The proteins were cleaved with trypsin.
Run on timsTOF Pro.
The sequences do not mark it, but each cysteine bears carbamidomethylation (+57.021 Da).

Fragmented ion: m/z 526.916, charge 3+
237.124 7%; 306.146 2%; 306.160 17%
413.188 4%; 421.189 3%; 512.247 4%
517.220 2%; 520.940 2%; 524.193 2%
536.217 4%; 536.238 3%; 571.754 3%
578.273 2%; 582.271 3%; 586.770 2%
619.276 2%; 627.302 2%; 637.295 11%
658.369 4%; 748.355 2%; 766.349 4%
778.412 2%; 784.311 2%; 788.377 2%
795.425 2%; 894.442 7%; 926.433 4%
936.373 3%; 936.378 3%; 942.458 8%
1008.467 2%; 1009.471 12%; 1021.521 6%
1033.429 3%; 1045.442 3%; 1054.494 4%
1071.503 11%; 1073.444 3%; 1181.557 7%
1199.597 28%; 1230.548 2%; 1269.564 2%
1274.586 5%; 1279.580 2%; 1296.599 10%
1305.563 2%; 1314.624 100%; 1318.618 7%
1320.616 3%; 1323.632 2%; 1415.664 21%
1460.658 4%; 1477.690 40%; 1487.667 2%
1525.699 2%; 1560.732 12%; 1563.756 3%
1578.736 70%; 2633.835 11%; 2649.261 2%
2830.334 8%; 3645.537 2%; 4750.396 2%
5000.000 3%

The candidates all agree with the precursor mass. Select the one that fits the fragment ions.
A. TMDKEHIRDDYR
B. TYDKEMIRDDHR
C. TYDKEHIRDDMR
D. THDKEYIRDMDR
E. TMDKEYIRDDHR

C - TYDKEHIRDDMR. The matched b and y ions number 1 for A, 6 for B, 8 for C, 4 for D and 1 for E.

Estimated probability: 99%
Peaks accounted for: 1314.62: y10, 1578.74: precursor, 1477.69: y11, 1199.60: y9, 306.16: y2, 1071.50: y8, 942.46: y7, 237.12: a2, 1460.66: y11-NH3, 536.22: y4, 421.19: y3, 536.24: int YDKE, 788.38: y6-NH3, 619.28: b5-H2O